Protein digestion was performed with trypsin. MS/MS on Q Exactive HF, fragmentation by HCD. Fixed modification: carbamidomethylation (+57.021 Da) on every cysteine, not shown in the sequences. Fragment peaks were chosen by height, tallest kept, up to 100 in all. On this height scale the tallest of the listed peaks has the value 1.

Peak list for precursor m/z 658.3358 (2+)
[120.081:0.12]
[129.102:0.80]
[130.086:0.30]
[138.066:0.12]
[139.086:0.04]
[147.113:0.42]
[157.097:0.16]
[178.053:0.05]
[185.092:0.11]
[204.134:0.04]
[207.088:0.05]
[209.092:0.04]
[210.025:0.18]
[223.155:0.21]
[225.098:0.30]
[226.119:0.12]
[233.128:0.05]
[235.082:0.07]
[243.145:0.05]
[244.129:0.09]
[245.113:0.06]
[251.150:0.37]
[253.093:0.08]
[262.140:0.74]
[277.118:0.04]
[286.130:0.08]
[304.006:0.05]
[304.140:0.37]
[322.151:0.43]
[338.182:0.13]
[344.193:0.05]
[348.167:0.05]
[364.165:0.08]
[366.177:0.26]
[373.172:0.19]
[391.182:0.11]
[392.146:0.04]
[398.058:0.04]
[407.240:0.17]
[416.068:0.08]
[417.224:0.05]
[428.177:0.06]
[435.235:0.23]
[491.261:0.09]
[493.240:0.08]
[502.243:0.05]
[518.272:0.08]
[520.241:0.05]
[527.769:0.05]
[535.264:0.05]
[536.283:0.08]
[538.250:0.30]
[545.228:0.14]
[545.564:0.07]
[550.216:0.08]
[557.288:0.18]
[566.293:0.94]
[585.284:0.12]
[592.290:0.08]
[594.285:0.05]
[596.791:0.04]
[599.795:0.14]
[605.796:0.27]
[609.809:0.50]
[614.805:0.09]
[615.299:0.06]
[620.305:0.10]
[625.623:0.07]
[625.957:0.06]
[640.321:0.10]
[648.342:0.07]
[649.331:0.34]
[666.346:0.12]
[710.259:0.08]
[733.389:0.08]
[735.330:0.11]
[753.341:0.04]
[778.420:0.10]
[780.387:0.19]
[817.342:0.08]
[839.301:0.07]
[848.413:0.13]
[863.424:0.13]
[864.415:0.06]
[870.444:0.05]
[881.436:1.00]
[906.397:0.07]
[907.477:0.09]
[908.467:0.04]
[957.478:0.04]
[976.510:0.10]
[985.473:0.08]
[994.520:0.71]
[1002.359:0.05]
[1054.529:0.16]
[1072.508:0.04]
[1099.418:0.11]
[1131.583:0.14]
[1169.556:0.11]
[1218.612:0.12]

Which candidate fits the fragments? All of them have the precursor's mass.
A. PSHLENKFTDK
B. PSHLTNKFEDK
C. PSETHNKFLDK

Pick B, PSHLTNKFEDK. The b and y ion matches total 15 for A, 21 for B and 11 for C.

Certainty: high
Fragment ions: y1 +K = 147.113, y2 +D = 262.140, y3 +E = 391.182, y4 +F = 538.250, y5 +K = 666.346, y6 +N = 780.387, y7 +T = 881.436, y8 +L = 994.520, y9 +H = 1131.583, y9++ = 566.293, y10 +S = 1218.612, y10++ = 609.809, b2 +PS = 185.092, b3 +H = 322.151, b4 +L = 435.235, b5 +T = 536.283, b7 +NK = 778.420, b9 +FE = 1054.529, b9++ = 527.769, b10 +D = 1169.556, b10++ = 585.284, y1-H2O = 129.102, y1-NH3 = 130.086, y2-H2O = 244.129, y2-NH3 = 245.113, y3-H2O = 373.172, y4-H2O = 520.241, y5-H2O = 648.342, y7-H2O = 863.424, y7-NH3 = 864.415, y8-H2O = 976.510, y9-H2O++ = 557.288, b3-H2O = 304.140, b4-H2O = 417.224, b5-H2O = 518.272, b8-H2O = 907.477, b8-NH3 = 908.467, a2 = 157.097, a4 = 407.240, parent-H2O++ = 649.331, internal SH-H2O = 207.088, internal HL-CO = 223.155, internal SH = 225.098, internal NK = 243.145, internal HL = 251.150, internal FE = 277.118, internal SHL = 338.182, internal TNK = 344.193, internal FED = 392.146, internal TNKF = 491.261, imm. F = 120.081